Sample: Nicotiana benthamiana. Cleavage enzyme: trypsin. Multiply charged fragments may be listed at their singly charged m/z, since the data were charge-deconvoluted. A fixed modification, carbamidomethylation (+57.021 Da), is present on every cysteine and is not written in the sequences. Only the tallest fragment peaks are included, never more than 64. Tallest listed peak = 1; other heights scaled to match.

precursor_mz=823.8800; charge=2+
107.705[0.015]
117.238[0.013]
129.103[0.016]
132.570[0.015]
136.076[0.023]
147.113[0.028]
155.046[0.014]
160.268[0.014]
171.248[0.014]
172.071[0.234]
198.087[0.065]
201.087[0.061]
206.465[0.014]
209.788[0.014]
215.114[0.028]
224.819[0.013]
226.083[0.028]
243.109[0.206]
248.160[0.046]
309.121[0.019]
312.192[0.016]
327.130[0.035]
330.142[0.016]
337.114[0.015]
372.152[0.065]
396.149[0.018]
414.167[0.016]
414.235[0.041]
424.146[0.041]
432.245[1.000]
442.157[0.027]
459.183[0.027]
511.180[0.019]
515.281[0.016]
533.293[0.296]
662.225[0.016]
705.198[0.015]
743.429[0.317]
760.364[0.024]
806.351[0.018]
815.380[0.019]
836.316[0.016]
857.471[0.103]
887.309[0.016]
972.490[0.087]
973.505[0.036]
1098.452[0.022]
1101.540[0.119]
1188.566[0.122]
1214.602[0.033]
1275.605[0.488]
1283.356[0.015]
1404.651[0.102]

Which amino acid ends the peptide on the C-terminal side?
K, that is, lysine.

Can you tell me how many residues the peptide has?
Residue count: 16.

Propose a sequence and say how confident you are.
* GNAESSEDNPITPSTK (confidence 99%)

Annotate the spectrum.
129.103 is y1-H2O; 147.113 is y1; 155.046 is b2-NH3; 172.071 is b2; 201.087 is int(AE); 215.114 is a3; 226.083 is b3-NH3; 243.109 is b3; 248.160 is y2; 312.192 is int(PIT); 327.130 is int(DNP); 372.152 is b4; 414.235 is y4-H2O; 432.245 is y4; 442.157 is b5-NH3; 459.183 is b5; 515.281 is y5-H2O; 533.293 is y5; 743.429 is y7; 857.471 is y8; 972.490 is y9; 1101.540 is y10; 1188.566 is y11; 1275.605 is y12; 1404.651 is y13

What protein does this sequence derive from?
Coilin isoform X1 (LOC104236869, A0A1U7XEA1, Nicotiana sylvestris), residues 241 to 256 (other genes whose proteins hold it: 3).